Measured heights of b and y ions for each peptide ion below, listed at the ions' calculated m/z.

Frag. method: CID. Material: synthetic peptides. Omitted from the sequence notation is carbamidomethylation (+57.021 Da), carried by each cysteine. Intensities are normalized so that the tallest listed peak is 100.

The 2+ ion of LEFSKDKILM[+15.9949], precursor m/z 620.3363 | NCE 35
    243.134  20 <b2>
    279.137  52 <y2>
    360.682  10 <b6(2+)>
    390.202  9 <b3>
    392.221  17 <y3>
    424.729  1 <b7(2+)>
    425.739  15 <y7(2+)>
    477.234  1 <b4>
    481.271  17 <b8(2+)>
    499.273  2 <y8(2+)>
    520.316  35 <y4>
    537.813  89 <b9(2+)>
    563.794  7 <y9(2+)>
    605.329  17 <b5>
    635.343  18 <y5>
    720.356  44 <b6>
    848.451  38 <b7>
    850.470  1 <y7>
    961.535  69 <b8>
    1074.619  100 <b9>

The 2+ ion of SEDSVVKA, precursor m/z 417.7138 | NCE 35
    217.082  42 <b2>
    218.150  26 <y2>
    317.218  16 <y3>
    332.109  12 <b3>
    373.190  13 <b7(2+)>
    374.198  3 <y7(2+)>
    503.319  18 <y5>
    518.209  9 <b5>
    617.278  23 <b6>
    618.346  100 <y6>
    745.373  6 <b7>
    747.388  1 <y7>

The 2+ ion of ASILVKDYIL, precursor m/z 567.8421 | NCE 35
    245.186  9 <y2>
    272.160  7 <b3>
    385.245  16 <b4>
    432.265  12 <y7(2+)>
    445.753  16 <b8(2+)>
    484.313  26 <b5>
    488.808  36 <y8(2+)>
    502.295  100 <b9(2+)>
    523.276  6 <y4>
    532.324  4 <y9(2+)>
    612.408  5 <b6>
    651.371  27 <y5>
    727.435  2 <b7>
    750.440  38 <y6>
    863.524  21 <y7>
    890.498  61 <b8>
    976.608  4 <y8>
    1003.582  86 <b9>

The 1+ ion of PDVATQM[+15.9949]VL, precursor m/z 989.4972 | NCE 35
    312.155  4 <b3>
    378.206  4 <y3>
    383.193  1 <b4>
    484.240  7 <b5>
    506.264  5 <y4>
    607.312  11 <y5>
    612.299  27 <b6>
    678.349  8 <y6>
    759.334  28 <b7>
    777.417  11 <y7>
    858.403  100 <b8>

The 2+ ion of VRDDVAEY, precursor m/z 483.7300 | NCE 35
    182.081  86 <y1>
    243.619  1 <b4(2+)>
    293.153  31 <b5(2+)>
    311.124  12 <y2>
    328.672  6 <b6(2+)>
    371.204  1 <b3>
    382.161  7 <y3>
    393.193  35 <b7(2+)>
    434.196  1 <y7(2+)>
    585.299  14 <b5>
    656.336  35 <b6>
    785.379  100 <b7>

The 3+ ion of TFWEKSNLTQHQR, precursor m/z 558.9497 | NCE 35
    175.119  1 <y1>
    249.123  6 <b2>
    303.178  2 <y2>
    335.175  2 <y5(2+)>
    435.203  2 <b3>
    440.236  6 <y3>
    492.254  5 <y8(2+)>
    568.295  5 <y4>
    620.823  7 <y10(2+)>
    669.343  5 <y5>
    713.863  100 <y11(2+)>
    750.865  1 <b12(2+)>
    787.397  2 <y12(2+)>
    983.502  1 <y8>

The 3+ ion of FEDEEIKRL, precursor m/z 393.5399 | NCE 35
    265.195  20 <y4(2+)>
    277.118  13 <b2>
    288.203  2 <y2>
    329.716  2 <y5(2+)>
    416.298  4 <y3>
    451.751  100 <y7(2+)>
    516.272  61 <y8(2+)>
    521.188  1 <b4>
    529.382  1 <y4>
    650.230  2 <b5>

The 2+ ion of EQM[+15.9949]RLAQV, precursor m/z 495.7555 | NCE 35
    246.145  45 <y2>
    258.108  3 <b2>
    317.182  17 <y3>
    373.187  13 <b6(2+)>
    405.144  5 <b3>
    430.266  7 <y4>
    431.234  3 <y7(2+)>
    437.216  100 <b7(2+)>
    561.245  2 <b4>
    586.367  8 <y5>
    674.329  10 <b5>
    733.403  10 <y6>
    745.366  27 <b6>
    873.425  3 <b7>

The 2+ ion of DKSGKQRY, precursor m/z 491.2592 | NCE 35
    244.129  7 <b2>
    331.161  2 <b3>
    369.698  9 <y6(2+)>
    400.722  9 <b7(2+)>
    433.746  100 <y7(2+)>
    466.241  7 <y3>
    516.278  2 <b5>
    651.357  19 <y5>
    738.389  47 <y6>

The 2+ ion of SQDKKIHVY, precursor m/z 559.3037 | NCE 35
    182.081  4 <y1>
    216.098  6 <b2>
    281.150  6 <y2>
    331.125  6 <b3>
    394.245  2 <y6(2+)>
    418.208  7 <y3>
    419.233  17 <b7(2+)>
    451.758  5 <y7(2+)>
    459.220  12 <b4>
    468.767  100 <b8(2+)>
    515.788  2 <y8(2+)>
    531.293  7 <y4>
    587.315  3 <b5>
    659.388  5 <y5>
    700.399  6 <b6>
    787.482  8 <y6>
    837.458  11 <b7>
    902.509  9 <y7>
    936.526  2 <b8>

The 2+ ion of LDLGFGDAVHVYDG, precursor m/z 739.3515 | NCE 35
    229.118  4 <b2>
    342.202  9 <b3>
    354.130  10 <y3>
    399.224  9 <b4>
    438.198  4 <y8(2+)>
    453.198  6 <y4>
    466.709  3 <y9(2+)>
    513.256  6 <b10(2+)>
    540.243  5 <y10(2+)>
    546.292  46 <b5>
    562.790  16 <b11(2+)>
    568.754  3 <y11(2+)>
    590.257  47 <y5>
    603.314  16 <b6>
    625.296  85 <y12(2+)>
    644.322  62 <b12(2+)>
    682.810  10 <y13(2+)>
    689.325  21 <y6>
    701.836  90 <b13(2+)>
    718.341  41 <b7>
    760.362  22 <y7>
    789.378  8 <b8>
    875.389  15 <y8>
    888.446  27 <b9>
    932.411  100 <y9>
    1025.505  12 <b10>
    1079.479  27 <y10>
    1124.573  29 <b11>
    1136.501  48 <y11>
    1249.585  14 <y12>
    1287.637  15 <b12>
    1364.612  2 <y13>

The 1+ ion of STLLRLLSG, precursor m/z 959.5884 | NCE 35
    302.171  7 <b3>
    389.239  2 <y4>
    415.255  16 <b4>
    545.341  13 <y5>
    571.356  100 <b5>
    658.425  12 <y6>
    684.440  34 <b6>
    771.509  14 <y7>
    797.524  43 <b7>
    872.556  9 <y8>
    884.556  44 <b8>

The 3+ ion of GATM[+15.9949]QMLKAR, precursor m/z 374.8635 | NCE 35
    129.066  7 <b2>
    447.238  20 <y7(2+)>
    497.762  100 <y8(2+)>